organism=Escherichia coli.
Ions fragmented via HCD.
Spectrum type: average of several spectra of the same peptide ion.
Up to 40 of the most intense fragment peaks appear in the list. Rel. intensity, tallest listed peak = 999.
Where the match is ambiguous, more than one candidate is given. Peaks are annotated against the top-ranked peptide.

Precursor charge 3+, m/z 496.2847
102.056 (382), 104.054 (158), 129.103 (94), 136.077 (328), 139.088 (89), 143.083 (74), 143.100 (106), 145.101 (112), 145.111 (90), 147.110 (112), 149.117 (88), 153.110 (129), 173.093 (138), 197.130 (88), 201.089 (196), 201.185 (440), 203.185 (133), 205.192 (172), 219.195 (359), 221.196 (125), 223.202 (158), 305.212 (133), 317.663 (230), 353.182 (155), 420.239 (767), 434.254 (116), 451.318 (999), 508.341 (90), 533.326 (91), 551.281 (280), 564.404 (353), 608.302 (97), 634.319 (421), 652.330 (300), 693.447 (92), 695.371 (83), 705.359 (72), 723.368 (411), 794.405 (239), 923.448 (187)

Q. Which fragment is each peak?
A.
y1	451.32
b1	420.24
b3-H2O	634.32
b4	723.37
imm E	102.06
y2	564.40
b3	652.33
b2	551.28
b5	794.41
int. AE	201.09
b6	923.45
imm M	104.05
int. TA	173.09
whole tag	305.21
int. TA-CO	145.10
y3	693.45
a4	695.37
int. AA	143.08
b4-H2O	705.36

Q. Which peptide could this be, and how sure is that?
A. (+304.21)-DMTAAELK(+304.21)
Estimated confidence: 0.99

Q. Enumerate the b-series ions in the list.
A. b1, b2, b3, b4, b5 and b6.